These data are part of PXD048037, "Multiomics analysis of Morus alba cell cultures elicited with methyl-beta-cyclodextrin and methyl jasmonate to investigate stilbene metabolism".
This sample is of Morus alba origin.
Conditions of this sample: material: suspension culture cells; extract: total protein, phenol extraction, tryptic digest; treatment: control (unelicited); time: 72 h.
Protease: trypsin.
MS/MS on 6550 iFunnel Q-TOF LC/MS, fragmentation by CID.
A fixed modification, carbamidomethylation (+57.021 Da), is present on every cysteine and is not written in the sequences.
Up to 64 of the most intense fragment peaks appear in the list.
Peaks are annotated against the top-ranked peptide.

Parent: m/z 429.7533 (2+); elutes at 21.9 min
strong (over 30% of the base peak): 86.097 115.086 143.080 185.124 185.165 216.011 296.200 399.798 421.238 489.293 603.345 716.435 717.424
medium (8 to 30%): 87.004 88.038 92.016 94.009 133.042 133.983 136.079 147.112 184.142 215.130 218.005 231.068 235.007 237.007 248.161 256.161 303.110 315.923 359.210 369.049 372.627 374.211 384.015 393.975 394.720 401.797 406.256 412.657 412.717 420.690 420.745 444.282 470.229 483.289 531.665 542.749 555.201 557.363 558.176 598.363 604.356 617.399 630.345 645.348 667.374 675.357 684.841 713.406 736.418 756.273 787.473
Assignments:
- y1 +K, 147.112
- y2 +T, 248.161
- y5 +NQL, 603.345
- y6 +I, 716.435
- y7 +A, 787.473
- b2 +AA, 143.080
- b3 +I, 256.161
- a2, 115.086
- prec-H2O++, 420.745
- prec-NH3++, 421.238
- immonium L/I, 86.097
Best candidate: AAINQLTK [fairly confident]
Chemical formula: C37H67N11O12
Theoretical neutral mass: 857.4971 Da
Precursor mass error: -5.8 ppm
Intensity explained: 30%
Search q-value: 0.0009
Protein match: Tropinone reductase-like protein (L484_025367, W9RQP9)
Position in protein: 176-183
Observed mass: 857.492 Da
Order not fixed by the main ion series: N4-L6